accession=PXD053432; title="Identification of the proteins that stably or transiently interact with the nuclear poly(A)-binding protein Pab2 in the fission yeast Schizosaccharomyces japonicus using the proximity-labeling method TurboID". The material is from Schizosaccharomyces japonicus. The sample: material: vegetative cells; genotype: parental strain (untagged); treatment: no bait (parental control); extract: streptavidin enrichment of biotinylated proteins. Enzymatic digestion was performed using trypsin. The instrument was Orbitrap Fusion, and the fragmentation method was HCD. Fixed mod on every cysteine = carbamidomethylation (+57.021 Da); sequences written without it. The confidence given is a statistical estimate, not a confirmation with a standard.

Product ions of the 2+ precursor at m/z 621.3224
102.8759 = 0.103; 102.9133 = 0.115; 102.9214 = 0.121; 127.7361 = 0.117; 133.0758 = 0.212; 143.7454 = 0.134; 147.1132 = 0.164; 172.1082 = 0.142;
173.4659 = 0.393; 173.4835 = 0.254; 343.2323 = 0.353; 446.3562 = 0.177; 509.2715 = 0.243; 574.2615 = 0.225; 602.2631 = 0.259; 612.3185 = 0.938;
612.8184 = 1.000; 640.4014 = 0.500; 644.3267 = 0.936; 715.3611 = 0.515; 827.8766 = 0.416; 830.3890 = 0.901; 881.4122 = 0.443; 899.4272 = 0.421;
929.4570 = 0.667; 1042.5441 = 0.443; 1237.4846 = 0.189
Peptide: QAIVDAPGVEDK
Certainty: firm
Chemical formula: C53H88N14O20; Theoretical neutral mass: 1240.6299 Da; Intensity explained: 57%; Cleavages seen: 6 of 11; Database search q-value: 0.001; From protein: Fatty acid synthase subunit beta (fas1, B6K5Y1); Observed mass: 1240.630 Da
Peak assignments: 147.1132 = y1 +K, 644.3267 = y6, 715.3611 = y7 +A, 830.3890 = y8 +D, 929.4570 = y9 +V, 1042.5441 = y10 +I, 509.2715 = b5-18, 172.1082 = a2, 612.3185 = precursor-18^2, 612.8184 = precursor-18^2 13C